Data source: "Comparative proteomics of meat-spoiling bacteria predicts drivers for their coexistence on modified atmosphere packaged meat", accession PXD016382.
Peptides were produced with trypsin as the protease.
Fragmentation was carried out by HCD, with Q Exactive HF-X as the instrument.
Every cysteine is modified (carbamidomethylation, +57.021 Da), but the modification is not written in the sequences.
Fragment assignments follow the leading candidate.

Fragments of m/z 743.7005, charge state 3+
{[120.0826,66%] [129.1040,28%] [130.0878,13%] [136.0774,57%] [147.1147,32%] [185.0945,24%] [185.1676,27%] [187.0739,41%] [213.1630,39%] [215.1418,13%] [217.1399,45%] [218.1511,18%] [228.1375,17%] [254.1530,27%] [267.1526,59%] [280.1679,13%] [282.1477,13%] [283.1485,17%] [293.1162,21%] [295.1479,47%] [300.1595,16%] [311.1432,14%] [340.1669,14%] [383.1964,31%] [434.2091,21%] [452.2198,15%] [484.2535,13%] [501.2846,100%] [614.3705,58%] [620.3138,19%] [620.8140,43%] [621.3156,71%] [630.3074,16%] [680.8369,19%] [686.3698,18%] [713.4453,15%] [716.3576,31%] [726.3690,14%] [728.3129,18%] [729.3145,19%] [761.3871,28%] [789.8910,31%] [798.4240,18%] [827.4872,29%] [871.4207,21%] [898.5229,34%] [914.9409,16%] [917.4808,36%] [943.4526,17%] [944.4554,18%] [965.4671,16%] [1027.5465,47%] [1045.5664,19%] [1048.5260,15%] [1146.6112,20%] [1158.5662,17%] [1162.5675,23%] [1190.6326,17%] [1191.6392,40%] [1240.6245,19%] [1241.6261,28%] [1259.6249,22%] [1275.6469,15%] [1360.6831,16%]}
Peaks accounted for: 147.1147 -> y(1)+; 218.1511 -> y(2)+; 798.4240 -> y(7)+; 1158.5662 -> y(10)+; 1259.6249 -> y(11)+; 630.3074 -> y(11)++; 1360.6831 -> y(12)+; 680.8369 -> y(12)++; 716.3576 -> y(13)++; 789.8910 -> y(14)++; 871.4207 -> y(15)++; 914.9409 -> y(16)++; 965.4671 -> y(17)++; 187.0739 -> b(2)+; 300.1595 -> b(3)+; 129.1040 -> y(1)-H2O+; 130.0878 -> y(1)-NH3+; 621.3156 -> y(11)-H2O++; 282.1477 -> b(3)-H2O+; 383.1964 -> b(4)-H2O+; 120.0826 -> immonium F; 136.0774 -> immonium Y
Match: EGITSYFATTMTQSHENIAK
Estimated probability: 0.99
Formula: C96H149N25O34S
Bond coverage: 12 of 19
Protein's organism: Carnobacterium maltaromaticum
Order not fixed by the main ion series: E1-G2, M11-Q13, S14-I18